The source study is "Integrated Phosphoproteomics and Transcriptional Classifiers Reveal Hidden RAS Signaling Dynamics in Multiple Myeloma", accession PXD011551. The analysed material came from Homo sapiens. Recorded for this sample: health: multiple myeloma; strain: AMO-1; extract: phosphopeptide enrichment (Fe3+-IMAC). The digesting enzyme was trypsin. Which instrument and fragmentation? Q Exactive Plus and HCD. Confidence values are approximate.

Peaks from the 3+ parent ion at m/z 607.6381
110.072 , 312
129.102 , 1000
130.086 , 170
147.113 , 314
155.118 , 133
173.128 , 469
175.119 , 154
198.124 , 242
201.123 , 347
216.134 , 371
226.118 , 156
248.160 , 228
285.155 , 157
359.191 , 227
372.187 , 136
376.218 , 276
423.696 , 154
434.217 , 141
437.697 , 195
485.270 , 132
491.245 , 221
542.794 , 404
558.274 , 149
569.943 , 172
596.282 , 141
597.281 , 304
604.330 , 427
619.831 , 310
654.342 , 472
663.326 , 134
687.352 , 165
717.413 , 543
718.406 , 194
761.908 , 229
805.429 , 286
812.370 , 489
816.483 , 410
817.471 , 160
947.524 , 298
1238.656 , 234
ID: ISSKS[Phospho]PGHMVILDQTK
Est. probability: 98%
Mods: phosphorylation on S5 | Calculated mass: 1819.8903 Da | Mass error: +1.2 ppm | Explained intensity: 75% | Backbone bonds with an ion: 12 of 15 | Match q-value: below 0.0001 | Protein's organism: Homo sapiens | Residues whose order the peaks leave open: S3-S5, P6-G7
Interpreted peaks:
110.072 , 312 <H immonium>
129.102 , 1000 <y1-18>
130.086 , 170 <y1-17>
147.113 , 314 <y1>
155.118 , 133 <?>
173.128 , 469 <a2>
175.119 , 154 <?>
198.124 , 242 <internal-SK-18>
201.123 , 347 <b2>
216.134 , 371 <internal-SK>
226.118 , 156 <?>
248.160 , 228 <y2>
285.155 , 157 <?>
359.191 , 227 <y3-17>
372.187 , 136 <?>
376.218 , 276 <y3>
423.696 , 154 <?>
434.217 , 141 <?>
437.697 , 195 <b8^2>
485.270 , 132 <b5-98>
491.245 , 221 <y4>
542.794 , 404 <y9^2>
558.274 , 149 <?>
569.943 , 172 <y15^3>
596.282 , 141 <?>
597.281 , 304 <?>
604.330 , 427 <y5>
619.831 , 310 <y11^2>
654.342 , 472 <y12-98^2>
663.326 , 134 <?>
687.352 , 165 <?>
717.413 , 543 <y6>
718.406 , 194 <?>
761.908 , 229 <y14-98^2>
805.429 , 286 <y15-98^2>
812.370 , 489 <?>
816.483 , 410 <y7>
817.471 , 160 <?>
947.524 , 298 <y8>
1238.656 , 234 <y11>